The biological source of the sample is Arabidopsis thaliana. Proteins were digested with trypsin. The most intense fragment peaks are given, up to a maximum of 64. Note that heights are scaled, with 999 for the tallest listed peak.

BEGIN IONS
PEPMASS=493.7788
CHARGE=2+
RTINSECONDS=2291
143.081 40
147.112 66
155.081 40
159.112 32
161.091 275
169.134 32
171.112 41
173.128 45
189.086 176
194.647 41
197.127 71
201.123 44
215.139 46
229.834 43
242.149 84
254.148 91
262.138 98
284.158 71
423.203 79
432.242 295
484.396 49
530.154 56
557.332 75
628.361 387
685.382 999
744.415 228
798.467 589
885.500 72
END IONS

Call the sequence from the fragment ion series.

Precursor: m/z 493.7788; charge: 2+; neutral mass: 985.543 Da.

From a start of water plus a proton (19.018), the y ions read from the C-terminal end:
y1 147.112: +128.094 = K
y2 262.138: +115.026 = D
y4 432.242: +170.104 = a gap, perhaps A + V, or G + L/I
y6 628.361: +196.119 = a gap, perhaps P + V
y7 685.382: +57.021 = G
y8 798.467: +113.085 = L/I
y9 885.500: +87.033 = S
From the last y ion to the whole peptide (MH+): 101.05 = T

Putting the steps together: TSLG<196.119><170.104>DK. This is not a full sequence. I and L are not distinguished.

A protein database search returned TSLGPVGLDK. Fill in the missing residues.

196.119: PV, 196.121 by calculation
170.104: GL, 170.106 by calculation
Calculated mass 985.544 Da; observed 985.543 Da.

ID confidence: 0.99
Peaks accounted for: 147.112 -> y1 | 262.138 -> y2 | 432.242 -> y4 | 628.361 -> y6 | 685.382 -> y7 | 798.467 -> y8 | 885.500 -> y9 | 189.086 -> b2 | 284.158 -> b3-H2O | 161.091 -> a2 | 155.081 -> internal-GP | 169.134 -> internal-PV-CO | 171.112 -> internal-LG | 173.128 -> internal-SL-CO | 197.127 -> internal-PV | 201.123 -> internal-SL | 254.148 -> internal-GPV